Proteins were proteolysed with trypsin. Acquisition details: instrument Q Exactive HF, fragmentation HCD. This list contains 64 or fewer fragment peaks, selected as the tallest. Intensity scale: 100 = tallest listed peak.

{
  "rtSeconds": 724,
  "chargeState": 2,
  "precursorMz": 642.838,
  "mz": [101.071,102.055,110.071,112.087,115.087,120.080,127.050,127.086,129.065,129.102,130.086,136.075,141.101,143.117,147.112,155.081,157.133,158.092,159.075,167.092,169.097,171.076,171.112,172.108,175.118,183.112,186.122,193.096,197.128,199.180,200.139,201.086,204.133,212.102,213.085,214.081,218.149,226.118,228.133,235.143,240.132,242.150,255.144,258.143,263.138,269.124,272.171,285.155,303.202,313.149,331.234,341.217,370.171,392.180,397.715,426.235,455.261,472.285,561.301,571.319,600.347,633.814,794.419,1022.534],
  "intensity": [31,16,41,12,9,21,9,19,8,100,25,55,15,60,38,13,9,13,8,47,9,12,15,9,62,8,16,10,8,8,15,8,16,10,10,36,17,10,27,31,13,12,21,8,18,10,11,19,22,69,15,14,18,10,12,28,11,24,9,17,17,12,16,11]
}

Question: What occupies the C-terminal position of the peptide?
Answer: Arginine (R)

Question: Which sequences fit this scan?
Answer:
#1 YVEVH[Carbamidomethyl]QPLSR (0.90)

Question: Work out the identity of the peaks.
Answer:
| m/z | ion |
|---|---|
| 175.12 | y1 |
| 472.29 | y4 |
| 600.35 | y5 |
| 794.42 | y6 |
| 397.72 | y6 2+ |
| 1022.53 | y8 |
| 561.30 | y9 2+ |
| 263.14 | b2 |
| 392.18 | b3 |
| 158.09 | y1-NH3 |
| 455.26 | y4-NH3 |
| 235.14 | a2 |
| 426.24 | internal QPLS |
| 101.07 | immonium Q |
| 102.06 | immonium E |
| 110.07 | immonium H |
| 112.09 | immonium R-NH3 |
| 136.08 | immonium Y |

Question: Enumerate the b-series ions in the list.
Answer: b2 and b3.